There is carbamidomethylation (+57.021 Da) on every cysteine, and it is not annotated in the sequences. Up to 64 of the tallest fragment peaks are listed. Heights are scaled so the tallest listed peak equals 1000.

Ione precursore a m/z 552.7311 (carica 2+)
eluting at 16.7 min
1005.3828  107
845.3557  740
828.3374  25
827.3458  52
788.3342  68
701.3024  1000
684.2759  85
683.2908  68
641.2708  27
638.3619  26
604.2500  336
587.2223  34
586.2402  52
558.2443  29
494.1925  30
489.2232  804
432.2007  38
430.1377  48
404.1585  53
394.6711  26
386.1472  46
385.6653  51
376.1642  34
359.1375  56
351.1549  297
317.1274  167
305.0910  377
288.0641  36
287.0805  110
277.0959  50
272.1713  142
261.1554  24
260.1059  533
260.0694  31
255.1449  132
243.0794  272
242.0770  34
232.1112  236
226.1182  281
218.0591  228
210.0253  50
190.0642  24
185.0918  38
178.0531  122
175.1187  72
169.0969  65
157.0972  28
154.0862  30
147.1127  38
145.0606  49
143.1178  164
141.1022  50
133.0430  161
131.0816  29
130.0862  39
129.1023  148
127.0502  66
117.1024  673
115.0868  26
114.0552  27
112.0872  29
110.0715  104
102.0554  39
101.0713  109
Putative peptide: VCGSPN[Deamidated]GCPR (very high)
Elemental formula: C42H69N15O16S2 | Calculated mass: 1103.4488 Da | Matched intensity: 70% | Backbone bonds with an ion: 9 of 9 | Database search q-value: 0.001 | Neutral mass: 1103.448 Da | Residues whose order the peaks leave open: none
Fragment annotation:
y1 175.12
y2 272.17
y3 432.20
y4 489.22
y5 604.25
y6 701.30
y6^2 351.15
y7 788.33
y7^2 394.67
y8 845.36
y9 1005.38
b2 260.11
b3 317.13
b4 404.16
y2-17 255.14
y5-17 587.22
y6-17 684.28
y7-18^2 385.67
y8-18 827.35
y9-18^2 494.19
b4-18 386.15
a2 232.11
a4 376.16
int GS-18 127.05
int GS 145.06
int SP-28 157.10
int SP 185.09
int CG-28 190.06
int CG 218.06
int CGS-18 287.08
int CGS 305.09
int PN[Deamidated]GC 430.14
immonium R-17 112.09
immonium C(cam) 133.04

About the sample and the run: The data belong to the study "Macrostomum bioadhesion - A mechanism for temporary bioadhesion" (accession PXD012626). This sample is of Macrostomum lignano origin. Proteins were subjected to digestion with trypsin. Fragmentation was carried out by HCD, with Q Exactive as the instrument.